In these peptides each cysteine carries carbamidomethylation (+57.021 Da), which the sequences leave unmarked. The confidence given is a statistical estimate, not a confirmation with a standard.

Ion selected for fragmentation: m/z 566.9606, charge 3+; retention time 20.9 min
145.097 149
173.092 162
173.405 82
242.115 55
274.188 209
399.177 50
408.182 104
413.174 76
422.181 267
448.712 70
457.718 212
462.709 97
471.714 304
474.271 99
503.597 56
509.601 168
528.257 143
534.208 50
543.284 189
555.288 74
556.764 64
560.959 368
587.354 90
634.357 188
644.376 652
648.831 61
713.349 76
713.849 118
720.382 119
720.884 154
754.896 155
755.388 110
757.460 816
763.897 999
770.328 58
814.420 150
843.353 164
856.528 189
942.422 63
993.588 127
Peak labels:
mz,ion
763.897,y14++
757.460,y7
644.376,y6
560.959,precursor-H2O+++
471.714,b9++
422.181,b8++
274.188,y2
856.528,y8
543.284,y15+++
634.357,y11++
509.601,y14+++
843.353,b8
173.092,b2
754.896,y14-H2O++
720.884,y13++ iso1
814.420,y15++
145.097,a2
528.257,b10++
993.588,y9
720.382,y13++
713.849,b14++ iso1
755.388,y14-NH3++
474.271,y4
462.709,b9-H2O++
587.354,y5
713.349,b14++
413.174,b8-H2O++
556.764,b11++
942.422,b9
648.831,b13++
242.115,b3-H2O
Candidates: {"ATSGDHHHVIGLAEVR": 0.99}
PTMs: none
Elemental formula: C72H115N25O23
Precursor mass error: +0.1 ppm
Bond coverage: 12 of 15
Protein match: Chromosome partition protein Smc (smc1, A0A0D8FW87)
Taxon: Ferrimicrobium acidiphilum
Measured neutral mass: 1697.860 Da

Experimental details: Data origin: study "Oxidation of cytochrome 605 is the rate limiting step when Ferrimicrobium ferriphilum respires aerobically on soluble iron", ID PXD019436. Origin (species): Ferrimicrobium acidiphilum DSM 19497. Sample conditions: strain: DSM 19497; material: cells. Digestion: trypsin. Peptides were fragmented with HCD and the spectra were recorded on Orbitrap Fusion.